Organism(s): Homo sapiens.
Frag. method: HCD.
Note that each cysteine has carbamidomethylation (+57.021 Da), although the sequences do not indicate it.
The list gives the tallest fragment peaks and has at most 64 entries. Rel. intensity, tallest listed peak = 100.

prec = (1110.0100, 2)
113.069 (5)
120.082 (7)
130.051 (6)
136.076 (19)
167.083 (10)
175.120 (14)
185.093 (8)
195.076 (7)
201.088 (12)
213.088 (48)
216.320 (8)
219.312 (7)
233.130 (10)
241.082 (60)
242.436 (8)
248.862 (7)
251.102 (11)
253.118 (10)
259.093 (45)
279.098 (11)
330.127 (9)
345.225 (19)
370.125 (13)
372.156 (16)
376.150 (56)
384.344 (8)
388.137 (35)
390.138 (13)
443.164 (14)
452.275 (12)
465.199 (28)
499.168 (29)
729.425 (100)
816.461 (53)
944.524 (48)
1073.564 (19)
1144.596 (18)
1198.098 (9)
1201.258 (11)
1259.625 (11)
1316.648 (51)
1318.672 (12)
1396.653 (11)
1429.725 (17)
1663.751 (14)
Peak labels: 175.120 is y1 +R, 345.225 is y3 +GL, 729.425 is y7, 816.461 is y8 +S, 944.524 is y10 +GA, 1073.564 is y11 +E, 1144.596 is y12 +A, 1259.625 is y13 +D, 1316.648 is y14 +G, 1429.725 is y15 +L, 259.093 is b2 +EE, 388.137 is b3 +E, 241.082 is b2-H2O, 370.125 is b3-H2O, 499.168 is b4-H2O, 167.083 is int SP-H2O, 185.093 is int SP, 201.088 is int AE
Peptide matches:
1) EEEEMAALGDAEGASPSSLGLR (secure, 99%)
Mods: none; Mass error: -0.2 ppm; Cleavages seen: 12 of 21; Protein: Dynein axonemal assembly factor 8 (DNAAF8, Q8IYS4)